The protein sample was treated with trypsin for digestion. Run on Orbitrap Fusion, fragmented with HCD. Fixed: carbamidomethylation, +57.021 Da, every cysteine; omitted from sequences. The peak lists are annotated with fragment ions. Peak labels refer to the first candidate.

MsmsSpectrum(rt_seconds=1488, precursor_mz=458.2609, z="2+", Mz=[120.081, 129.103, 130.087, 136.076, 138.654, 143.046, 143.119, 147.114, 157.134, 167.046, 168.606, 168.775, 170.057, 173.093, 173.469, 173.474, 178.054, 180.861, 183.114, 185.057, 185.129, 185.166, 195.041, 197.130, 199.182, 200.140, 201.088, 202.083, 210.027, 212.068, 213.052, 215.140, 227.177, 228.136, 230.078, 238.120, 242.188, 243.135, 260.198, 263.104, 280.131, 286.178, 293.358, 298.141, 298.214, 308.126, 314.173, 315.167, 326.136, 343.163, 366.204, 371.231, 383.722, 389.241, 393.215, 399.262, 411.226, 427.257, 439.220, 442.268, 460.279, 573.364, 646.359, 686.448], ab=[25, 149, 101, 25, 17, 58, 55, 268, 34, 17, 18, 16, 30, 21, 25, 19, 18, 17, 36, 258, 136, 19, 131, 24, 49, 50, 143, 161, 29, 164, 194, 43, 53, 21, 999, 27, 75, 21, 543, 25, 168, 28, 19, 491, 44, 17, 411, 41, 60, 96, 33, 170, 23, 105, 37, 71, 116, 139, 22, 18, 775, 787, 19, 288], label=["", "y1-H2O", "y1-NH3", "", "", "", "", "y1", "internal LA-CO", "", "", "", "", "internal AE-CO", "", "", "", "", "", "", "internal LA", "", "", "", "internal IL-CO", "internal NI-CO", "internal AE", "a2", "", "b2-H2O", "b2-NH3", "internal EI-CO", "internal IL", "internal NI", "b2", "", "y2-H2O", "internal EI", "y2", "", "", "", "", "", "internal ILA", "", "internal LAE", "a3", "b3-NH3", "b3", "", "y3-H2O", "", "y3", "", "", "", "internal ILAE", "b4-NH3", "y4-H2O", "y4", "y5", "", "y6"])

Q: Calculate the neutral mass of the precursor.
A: A neutral mass of 914.507 Da follows from (m/z − 1.00728) × 2.

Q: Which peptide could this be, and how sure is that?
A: DNILAEIK, probability 0.99